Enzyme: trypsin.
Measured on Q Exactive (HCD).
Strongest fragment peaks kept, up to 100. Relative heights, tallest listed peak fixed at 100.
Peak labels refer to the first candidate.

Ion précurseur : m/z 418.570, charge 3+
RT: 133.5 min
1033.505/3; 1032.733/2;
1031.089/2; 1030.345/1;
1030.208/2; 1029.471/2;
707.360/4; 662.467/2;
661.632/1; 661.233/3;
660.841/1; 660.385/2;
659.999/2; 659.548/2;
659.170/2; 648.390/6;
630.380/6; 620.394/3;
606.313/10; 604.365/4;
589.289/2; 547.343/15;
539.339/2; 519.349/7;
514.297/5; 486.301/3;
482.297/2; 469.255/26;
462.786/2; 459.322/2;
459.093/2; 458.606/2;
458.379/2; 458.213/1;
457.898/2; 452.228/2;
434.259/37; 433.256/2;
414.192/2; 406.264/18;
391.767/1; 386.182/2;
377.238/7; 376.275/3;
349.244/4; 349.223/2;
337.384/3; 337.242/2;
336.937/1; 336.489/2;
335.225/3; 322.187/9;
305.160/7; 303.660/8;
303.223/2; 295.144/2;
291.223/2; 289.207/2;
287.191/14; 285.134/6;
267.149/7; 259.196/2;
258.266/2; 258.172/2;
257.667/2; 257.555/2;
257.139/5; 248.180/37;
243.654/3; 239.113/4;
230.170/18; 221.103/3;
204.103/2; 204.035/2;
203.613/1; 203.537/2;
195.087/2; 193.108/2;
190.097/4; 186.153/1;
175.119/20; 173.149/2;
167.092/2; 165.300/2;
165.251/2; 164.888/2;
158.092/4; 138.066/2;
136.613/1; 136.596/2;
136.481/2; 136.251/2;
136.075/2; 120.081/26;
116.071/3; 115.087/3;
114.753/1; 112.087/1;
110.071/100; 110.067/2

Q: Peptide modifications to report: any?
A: Yes, as follows: a TMT 6/10/11-plex tag on the N-terminus.

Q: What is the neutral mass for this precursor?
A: 1252.688 Da, where the mass equals 3 times (m/z − 1.00728).

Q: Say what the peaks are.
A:
immonium H: 110.07
immonium R-NH3: 112.09
immonium F: 120.08
y1-NH3: 158.09
y1: 175.12
internal TH-H2O: 221.10
whole tag: 230.17
internal TH: 239.11
internal HF-CO: 257.14
a1: 259.20
internal HF: 285.13
b1: 287.19
y4-NH3 2+: 295.14
y4 2+: 303.66
y2-NH3: 305.16
y2: 322.19
internal THF: 386.18
a2: 406.26
b2: 434.26
y3-NH3: 452.23
y3: 469.26
a3: 519.35
b3: 547.34
y4-NH3: 589.29
y4: 606.31
a4: 620.39
b4-H2O: 630.38
b4: 648.39
y5: 707.36

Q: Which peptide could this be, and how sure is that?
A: [TMT6plex]-GFLTHFFR (confident, 99%)

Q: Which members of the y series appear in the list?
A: y1, y2, y3, y4 and y5.

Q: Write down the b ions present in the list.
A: b1, b2, b3 and b4.

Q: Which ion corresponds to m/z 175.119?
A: The annotation at m/z 175.119 is y1, which stands for the last residue (R), charge 1+.

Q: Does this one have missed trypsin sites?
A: There are none.